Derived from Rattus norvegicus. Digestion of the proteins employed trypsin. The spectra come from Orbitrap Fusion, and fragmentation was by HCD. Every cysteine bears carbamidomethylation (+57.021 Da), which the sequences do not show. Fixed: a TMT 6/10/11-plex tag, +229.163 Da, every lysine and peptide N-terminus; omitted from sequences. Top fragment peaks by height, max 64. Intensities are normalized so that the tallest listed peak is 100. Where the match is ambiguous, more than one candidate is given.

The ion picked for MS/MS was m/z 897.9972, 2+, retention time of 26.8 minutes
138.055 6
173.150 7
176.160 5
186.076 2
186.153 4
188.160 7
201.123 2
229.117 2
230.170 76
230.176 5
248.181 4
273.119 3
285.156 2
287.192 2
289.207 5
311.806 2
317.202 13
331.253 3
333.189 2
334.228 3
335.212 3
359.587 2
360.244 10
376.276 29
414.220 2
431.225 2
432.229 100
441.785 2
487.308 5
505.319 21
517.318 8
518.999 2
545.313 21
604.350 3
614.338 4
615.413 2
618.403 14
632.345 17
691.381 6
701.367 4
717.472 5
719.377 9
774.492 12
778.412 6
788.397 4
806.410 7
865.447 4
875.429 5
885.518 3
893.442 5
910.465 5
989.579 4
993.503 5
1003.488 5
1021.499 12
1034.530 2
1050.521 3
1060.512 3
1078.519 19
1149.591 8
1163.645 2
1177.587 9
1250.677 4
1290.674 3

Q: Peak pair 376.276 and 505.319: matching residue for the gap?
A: The spacing comes out at 129.043. That corresponds to glutamate (E), residue mass 129.043.

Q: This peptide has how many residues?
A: The peptide has 13 residues.

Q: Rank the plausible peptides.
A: SDISSSSQGVIEK
Posterior probability: 99%
Not ruled out: none

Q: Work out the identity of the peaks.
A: 201.123 -> int(IS), 229.117 -> int(DI), 230.170 -> intact tag, 273.119 -> int(SQG), 285.156 -> int(QGV), 289.207 -> a(1), 317.202 -> b(1), 376.276 -> y(1), 414.220 -> b(2)-H2O, 432.229 -> b(2), 487.308 -> y(2)-H2O, 505.319 -> y(2), 517.318 -> a(3), 545.313 -> b(3), 604.350 -> a(4), 614.338 -> b(4)-H2O, 618.403 -> y(3), 632.345 -> b(4), 691.381 -> a(5), 701.367 -> b(5)-H2O, 717.472 -> y(4), 719.377 -> b(5), 774.492 -> y(5), 778.412 -> a(6), 788.397 -> b(6)-H2O, 806.410 -> b(6), 865.447 -> a(7), 875.429 -> b(7)-H2O, 885.518 -> y(6)-NH3, 893.442 -> b(7), 989.579 -> y(7), 993.503 -> a(8), 1003.488 -> b(8)-H2O, 1021.499 -> b(8), 1050.521 -> a(9), 1060.512 -> b(9)-H2O, 1078.519 -> b(9), 1149.591 -> a(10), 1163.645 -> y(9), 1177.587 -> b(10), 1250.677 -> y(10), 1290.674 -> b(11)

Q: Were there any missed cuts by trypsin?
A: The peptide contains none.

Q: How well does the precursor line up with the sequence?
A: The calculated m/z is 897.9961, so the error is +1.2 ppm.